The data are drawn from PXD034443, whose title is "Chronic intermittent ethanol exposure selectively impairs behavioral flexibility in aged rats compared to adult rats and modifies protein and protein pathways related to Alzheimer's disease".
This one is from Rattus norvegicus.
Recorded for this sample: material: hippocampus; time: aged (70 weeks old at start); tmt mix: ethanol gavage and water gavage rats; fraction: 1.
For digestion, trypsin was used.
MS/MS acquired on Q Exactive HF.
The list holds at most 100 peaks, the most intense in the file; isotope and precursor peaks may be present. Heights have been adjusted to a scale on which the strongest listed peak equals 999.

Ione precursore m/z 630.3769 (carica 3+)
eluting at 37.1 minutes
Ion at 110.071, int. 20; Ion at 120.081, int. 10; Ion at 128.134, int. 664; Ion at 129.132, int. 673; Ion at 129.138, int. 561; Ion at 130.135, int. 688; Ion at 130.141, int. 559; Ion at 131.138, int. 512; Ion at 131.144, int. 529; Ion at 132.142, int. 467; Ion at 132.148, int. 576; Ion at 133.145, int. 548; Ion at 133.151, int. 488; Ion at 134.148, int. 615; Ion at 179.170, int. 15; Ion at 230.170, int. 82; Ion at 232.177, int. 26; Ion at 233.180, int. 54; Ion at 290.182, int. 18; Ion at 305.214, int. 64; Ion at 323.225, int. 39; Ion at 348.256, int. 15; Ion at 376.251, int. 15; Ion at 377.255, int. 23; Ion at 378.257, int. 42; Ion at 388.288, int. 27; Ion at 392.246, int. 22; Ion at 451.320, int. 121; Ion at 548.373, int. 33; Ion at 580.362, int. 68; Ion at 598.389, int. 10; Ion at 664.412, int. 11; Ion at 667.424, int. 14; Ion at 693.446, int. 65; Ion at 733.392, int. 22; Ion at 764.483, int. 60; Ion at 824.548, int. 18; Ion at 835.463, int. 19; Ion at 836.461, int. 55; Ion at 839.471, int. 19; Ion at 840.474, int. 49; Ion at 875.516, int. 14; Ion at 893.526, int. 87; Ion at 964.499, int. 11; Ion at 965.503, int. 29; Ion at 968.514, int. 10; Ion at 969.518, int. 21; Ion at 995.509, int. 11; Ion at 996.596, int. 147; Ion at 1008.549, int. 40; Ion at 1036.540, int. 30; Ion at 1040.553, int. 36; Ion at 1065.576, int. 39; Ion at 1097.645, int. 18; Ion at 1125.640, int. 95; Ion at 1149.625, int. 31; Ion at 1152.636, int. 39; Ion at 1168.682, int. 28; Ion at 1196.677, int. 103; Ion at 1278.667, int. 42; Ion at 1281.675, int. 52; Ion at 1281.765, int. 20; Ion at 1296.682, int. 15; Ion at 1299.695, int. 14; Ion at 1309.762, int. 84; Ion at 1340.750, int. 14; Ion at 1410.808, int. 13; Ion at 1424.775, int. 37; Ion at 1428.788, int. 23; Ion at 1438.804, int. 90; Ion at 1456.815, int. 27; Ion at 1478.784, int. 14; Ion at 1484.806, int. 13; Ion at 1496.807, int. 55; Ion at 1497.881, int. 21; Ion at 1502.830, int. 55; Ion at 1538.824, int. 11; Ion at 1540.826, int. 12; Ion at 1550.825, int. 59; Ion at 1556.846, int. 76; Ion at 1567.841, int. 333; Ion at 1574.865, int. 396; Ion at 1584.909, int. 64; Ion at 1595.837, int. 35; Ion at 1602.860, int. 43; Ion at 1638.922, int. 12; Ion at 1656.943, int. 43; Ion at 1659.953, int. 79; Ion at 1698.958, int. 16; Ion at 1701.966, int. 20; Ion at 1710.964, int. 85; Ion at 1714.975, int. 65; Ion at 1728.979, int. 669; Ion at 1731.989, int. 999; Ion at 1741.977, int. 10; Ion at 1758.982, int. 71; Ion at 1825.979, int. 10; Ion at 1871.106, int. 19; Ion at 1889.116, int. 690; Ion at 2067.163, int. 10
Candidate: [TMTpro]-SK[TMTpro]GDEALEK[TMTpro]
Confidence in the match: 99%
Other possibilities: none in contention
Chemical formula: C64[13C]21H144N14[15N]6O26; Calculated mass: 1888.1087 Da; Mass error: +0.1 ppm; Explained intensity: 67%; Backbone bonds with an ion: 8 of 8; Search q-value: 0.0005; Observed mass: 1888.109 Da; Peptide ends: one end was not made by the enzyme
Fragment assignments:
ion	m/z
y1+	451.320
y2+	580.362
y3+	693.446
y4+	764.483
y5+	893.526
y6+	1008.549
y7+	1065.576
y8+	1497.881
b1+	392.246
b2+	824.548
b4+	996.596
b5+	1125.640
b6+	1196.677
b7+	1309.762
b8+	1438.804
y5-H2O+	875.516
a5+	1097.645
a6+	1168.682
a7+	1281.765
a8+	1410.808
parent+	1889.116
tag ion	305.214
reporter	128.134
reporter	129.132
reporter	129.138
reporter	130.135
reporter	130.141
reporter	131.138
reporter	131.144
reporter	132.142
reporter	132.148
reporter	133.145
reporter	133.151
reporter	134.148